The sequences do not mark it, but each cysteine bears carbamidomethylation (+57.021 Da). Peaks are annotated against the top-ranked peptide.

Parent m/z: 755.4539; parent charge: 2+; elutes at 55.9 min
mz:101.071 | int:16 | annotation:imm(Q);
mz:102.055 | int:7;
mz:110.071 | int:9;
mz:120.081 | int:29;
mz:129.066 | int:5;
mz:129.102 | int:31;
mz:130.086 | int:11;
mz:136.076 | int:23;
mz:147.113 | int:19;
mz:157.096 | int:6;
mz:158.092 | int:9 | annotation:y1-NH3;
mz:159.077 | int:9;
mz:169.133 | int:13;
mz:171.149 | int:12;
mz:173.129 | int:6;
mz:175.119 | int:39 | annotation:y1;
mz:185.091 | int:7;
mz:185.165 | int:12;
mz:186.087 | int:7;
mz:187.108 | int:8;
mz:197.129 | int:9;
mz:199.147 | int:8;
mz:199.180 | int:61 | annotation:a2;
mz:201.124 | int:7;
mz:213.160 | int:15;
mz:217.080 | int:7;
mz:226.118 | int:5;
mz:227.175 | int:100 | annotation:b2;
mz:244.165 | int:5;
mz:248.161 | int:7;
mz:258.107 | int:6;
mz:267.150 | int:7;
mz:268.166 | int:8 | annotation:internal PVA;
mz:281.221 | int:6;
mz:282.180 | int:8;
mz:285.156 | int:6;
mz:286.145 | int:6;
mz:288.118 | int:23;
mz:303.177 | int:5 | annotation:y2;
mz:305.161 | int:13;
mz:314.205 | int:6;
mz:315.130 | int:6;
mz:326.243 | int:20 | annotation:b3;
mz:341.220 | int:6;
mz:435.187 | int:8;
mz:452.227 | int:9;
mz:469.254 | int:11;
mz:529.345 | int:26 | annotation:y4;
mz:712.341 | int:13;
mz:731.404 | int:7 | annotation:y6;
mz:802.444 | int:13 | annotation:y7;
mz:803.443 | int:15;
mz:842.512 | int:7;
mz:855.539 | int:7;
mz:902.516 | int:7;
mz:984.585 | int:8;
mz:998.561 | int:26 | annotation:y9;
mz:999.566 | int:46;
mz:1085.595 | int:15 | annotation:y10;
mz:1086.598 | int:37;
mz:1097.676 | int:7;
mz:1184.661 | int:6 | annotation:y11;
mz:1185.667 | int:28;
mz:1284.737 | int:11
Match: ILVVSPVASDLIQR [0.99]
Modifications: none
Backbone bonds with an ion: 9 of 13
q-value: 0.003
Protein match: Neuroligin (Nlg2, Q6NR70)
Termini: one end was not made by the enzyme

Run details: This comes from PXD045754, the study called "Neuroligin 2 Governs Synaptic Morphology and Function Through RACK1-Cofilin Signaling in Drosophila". The sample was prepared from Drosophila melanogaster. Sample details: extract: affinity pull-down. The digesting enzyme was trypsin. The measurements used Q Exactive as the mass spectrometer and HCD for fragmentation.